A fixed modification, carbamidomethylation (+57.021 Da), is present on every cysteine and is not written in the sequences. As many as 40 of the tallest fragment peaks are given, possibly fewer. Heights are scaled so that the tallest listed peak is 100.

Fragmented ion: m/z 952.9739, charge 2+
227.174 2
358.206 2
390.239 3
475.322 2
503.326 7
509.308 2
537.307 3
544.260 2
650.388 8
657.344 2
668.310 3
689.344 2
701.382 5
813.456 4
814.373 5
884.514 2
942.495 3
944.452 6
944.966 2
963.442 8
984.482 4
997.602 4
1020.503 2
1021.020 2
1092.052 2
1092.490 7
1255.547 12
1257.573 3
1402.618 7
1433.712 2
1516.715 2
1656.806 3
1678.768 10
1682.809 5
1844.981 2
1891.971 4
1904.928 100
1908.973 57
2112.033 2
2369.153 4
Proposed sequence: ILYLFYEDM[Oxidation]K[hydroxyisobutyryl]ENPK - 90%
Theoretical neutral mass: 1903.9278 Da
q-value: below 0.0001
What each peak is: 1904.928 -> precursor, 1255.547 -> y9, 1678.768 -> y12, 963.442 -> y7, 650.388 -> b5, 1402.618 -> y10, 1092.490 -> y8, 503.326 -> b4, 944.452 -> precursor-NH3++, 701.382 -> y5, 813.456 -> b6, 942.495 -> b7, 537.307 -> internal-LYLF, 390.239 -> b3, 358.206 -> y3, 227.174 -> b2

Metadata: Taxon: Mus musculus. Sample conditions: material: kidney. The peptides come from proteins digested with trypsin. The instrument used was timsTOF Pro. Fragments with a clear isotope pattern were recalculated as singly charged ions.